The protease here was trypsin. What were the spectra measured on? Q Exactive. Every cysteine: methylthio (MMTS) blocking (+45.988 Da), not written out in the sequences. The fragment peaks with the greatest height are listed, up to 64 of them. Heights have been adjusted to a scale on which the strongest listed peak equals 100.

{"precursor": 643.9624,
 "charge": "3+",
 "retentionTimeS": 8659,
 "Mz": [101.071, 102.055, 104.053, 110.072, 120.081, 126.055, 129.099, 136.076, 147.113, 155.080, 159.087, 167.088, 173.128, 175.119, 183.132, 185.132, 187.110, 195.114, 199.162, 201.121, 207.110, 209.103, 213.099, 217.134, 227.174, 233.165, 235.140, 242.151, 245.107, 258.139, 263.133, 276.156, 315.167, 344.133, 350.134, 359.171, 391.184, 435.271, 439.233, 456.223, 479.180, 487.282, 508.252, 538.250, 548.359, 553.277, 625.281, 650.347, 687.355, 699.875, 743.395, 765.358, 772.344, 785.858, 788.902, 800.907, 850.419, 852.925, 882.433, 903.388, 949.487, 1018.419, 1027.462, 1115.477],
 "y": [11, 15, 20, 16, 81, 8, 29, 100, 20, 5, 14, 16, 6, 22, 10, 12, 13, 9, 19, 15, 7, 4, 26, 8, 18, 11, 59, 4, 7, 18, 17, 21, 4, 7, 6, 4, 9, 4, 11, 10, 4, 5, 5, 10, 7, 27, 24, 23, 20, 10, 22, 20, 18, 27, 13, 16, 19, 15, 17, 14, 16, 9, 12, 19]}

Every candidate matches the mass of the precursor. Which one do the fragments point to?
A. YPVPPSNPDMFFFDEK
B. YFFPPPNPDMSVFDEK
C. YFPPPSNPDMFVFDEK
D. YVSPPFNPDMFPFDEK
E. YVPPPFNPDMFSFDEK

E.

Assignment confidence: very high, 99%
Fragment ions: 147.113: y1 +K | 276.156: y2 +E | 391.184: y3 +D | 538.250: y4 +F | 625.281: y5 +S | 772.344: y6 +F | 903.388: y7 +M | 1018.419: y8 +D | 1115.477: y9 +P | 785.858: y13²⁺ | 439.233: b4-H2O | 235.140: a2 | 195.114: PP internal | 350.134: SFD internal | 359.171: PFN internal | 456.223: PPFN internal | 479.180: SFDE internal | 553.277: PPPFN internal | 102.055: immonium E | 104.053: immonium M | 120.081: immonium F | 136.076: immonium Y